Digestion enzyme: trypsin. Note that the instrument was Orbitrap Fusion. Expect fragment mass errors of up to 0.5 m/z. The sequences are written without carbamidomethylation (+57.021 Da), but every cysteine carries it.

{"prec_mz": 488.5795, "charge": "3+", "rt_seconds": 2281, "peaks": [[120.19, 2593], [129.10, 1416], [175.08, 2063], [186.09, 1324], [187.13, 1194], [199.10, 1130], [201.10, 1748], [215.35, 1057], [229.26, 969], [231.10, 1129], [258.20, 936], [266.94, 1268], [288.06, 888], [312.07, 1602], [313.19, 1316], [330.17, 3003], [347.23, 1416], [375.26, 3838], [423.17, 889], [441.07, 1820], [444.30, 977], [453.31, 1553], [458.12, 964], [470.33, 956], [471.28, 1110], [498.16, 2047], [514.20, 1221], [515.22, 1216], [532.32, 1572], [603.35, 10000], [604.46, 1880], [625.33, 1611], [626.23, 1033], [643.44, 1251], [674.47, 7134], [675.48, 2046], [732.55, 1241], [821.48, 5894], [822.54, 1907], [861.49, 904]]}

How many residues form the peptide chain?
Residue count: 14.

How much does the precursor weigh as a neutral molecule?
1462.717 Da, calculated as (m/z − 1.00728) × 3.

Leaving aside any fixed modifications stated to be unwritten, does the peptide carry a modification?
No reportable modification.

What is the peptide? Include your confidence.
QSGGQGQFADITVR
Estimated probability: 99%

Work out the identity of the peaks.
603.35 [y5] | 674.47 [y6] | 821.48 [y7] | 375.26 [y3] | 330.17 [b4] | 120.19 [imm(F)] | 175.08 [y1] | 675.48 [y6 isotope] | 822.54 [y7 isotope] | 604.46 [y5 isotope] | 312.07 [b4-H2O] | 643.44 [b7] | 199.10 [b2-NH3] | 471.28 [y4-NH3] | 458.12 [b5] | 470.33 [y4-H2O] | 861.49 [b9]

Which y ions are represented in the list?
y1, y3, y5, y6 and y7.

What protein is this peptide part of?
Elongation factor G, chloroplastic (CPEFG, Q9SI75), residues 586 to 599 (shared; other genes: 3).

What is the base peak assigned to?
Ion y5 is the peak at m/z 603.35: the last 5 residues (DITVR), charge 1+.

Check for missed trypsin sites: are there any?
No missed cleavages.